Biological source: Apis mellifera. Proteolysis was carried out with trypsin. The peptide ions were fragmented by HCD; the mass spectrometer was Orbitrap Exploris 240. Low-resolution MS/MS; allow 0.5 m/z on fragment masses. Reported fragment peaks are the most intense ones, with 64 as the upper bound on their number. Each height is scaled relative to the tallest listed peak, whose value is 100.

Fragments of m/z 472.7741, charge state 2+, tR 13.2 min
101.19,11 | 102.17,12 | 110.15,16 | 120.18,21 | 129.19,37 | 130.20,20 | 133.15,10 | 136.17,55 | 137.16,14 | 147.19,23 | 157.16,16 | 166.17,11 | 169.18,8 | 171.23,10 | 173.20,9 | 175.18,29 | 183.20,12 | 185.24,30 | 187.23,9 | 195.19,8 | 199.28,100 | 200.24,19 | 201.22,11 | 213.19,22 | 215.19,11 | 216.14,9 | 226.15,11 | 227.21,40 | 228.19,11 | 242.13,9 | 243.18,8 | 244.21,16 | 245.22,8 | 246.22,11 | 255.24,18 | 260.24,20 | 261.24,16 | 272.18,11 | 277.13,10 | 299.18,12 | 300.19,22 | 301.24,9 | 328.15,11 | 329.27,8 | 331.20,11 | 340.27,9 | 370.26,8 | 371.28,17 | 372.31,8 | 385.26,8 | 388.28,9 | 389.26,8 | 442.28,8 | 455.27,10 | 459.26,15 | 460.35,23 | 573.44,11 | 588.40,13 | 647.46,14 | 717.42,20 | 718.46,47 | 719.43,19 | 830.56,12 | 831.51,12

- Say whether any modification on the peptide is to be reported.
  None to report.

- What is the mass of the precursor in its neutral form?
  943.534 Da = 2 × (m/z − 1.00728).

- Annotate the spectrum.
  147.19 → y1
260.24 → y2
388.28 → y3
647.46 → y6
718.46 → y7
831.51 → y8
227.21 → b2
442.28 → b5
129.19 → y1-H2O
370.26 → y3-H2O
371.28 → y3-NH3
199.28 → a2
719.43 → y7 iso1

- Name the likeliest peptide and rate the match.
  1) LLAGSDQLK, 98%

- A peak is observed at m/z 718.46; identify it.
  m/z 718.46, ion y7, the last 7 residues (AGSDQLK), charge 1+.

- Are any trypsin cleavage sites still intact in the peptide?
  Count: 0.

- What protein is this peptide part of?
  Eukaryotic translation initiation factor 3 subunit D (409550, A0A7M7GRD1), residues 455 to 463.